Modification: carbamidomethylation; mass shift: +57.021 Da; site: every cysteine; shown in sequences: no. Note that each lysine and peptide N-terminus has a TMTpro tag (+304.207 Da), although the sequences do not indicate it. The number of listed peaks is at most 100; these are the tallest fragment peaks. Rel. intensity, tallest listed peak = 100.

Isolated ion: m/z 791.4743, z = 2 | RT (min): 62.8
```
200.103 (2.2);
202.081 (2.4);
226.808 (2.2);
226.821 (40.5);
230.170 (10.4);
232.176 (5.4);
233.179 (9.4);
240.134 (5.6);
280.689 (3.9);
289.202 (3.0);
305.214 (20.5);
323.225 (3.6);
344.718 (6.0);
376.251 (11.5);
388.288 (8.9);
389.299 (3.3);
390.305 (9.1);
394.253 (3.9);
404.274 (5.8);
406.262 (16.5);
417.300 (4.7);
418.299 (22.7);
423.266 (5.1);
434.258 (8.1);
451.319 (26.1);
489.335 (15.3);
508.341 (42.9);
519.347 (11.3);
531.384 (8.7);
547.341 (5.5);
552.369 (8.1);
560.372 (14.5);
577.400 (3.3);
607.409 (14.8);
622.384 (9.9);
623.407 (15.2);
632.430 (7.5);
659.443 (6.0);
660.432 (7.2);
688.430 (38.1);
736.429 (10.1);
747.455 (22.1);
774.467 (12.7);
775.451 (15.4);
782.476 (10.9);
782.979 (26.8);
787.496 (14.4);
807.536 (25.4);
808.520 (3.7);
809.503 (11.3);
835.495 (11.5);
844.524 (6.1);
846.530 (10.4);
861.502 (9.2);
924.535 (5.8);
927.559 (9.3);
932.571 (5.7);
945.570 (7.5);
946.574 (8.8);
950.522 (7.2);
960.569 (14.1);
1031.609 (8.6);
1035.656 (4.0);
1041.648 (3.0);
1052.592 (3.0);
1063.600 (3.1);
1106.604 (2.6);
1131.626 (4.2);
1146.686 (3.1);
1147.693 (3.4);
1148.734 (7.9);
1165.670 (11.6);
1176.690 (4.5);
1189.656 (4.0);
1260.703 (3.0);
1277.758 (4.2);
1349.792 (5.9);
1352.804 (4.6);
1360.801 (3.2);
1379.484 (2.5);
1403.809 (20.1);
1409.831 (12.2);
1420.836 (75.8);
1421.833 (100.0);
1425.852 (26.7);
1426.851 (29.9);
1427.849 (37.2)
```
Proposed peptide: TLLDVNGNK (confidence 98%)
Theoretical neutral mass: 1580.9383 Da; Precursor mass error: -2.7 ppm; Matched intensity: 18%; Bonds covered: 7 of 8; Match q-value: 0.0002; Source protein: D-Ala-D-Ala carboxypeptidase 3 (S13) family (dacB, Q6MIC0); Residues: 20-28; Organism: Bdellovibrio bacteriovorus; Neutral mass: 1580.934 Da; Order not shown by the fragments: G7-N8
Matched peaks: y1 451.319; b4 747.455; tag ion 305.214; b1 406.262; b6 960.569; y5 835.495; b2 519.347; precursor-H2O^2 782.476; b5 846.530; y4 736.429; y3 622.384; b3 632.430; y6 950.522; a6 932.571; y8 1176.690; b8 1131.626; y7 1063.600
Probable co-eluting peptide: AIAQVGTISANSDETVGK/3 at m/z 790.44, with b2 489.335; y2 508.341; b3 560.372; y3 607.409; b4 688.430; b5 787.496; b6 844.524; b7 945.570

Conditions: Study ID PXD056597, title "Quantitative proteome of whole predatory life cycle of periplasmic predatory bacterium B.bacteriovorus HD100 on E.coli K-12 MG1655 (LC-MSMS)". organism=Bdellovibrio bacteriovorus HD100. The sample: strain: HD100 and K-12 MG1655; material: cell pellet; genotype: wild type; medium: Ca/HEPES buffer. Peptides were generated by digestion with trypsin. Acquisition was done on Orbitrap Fusion Lumos.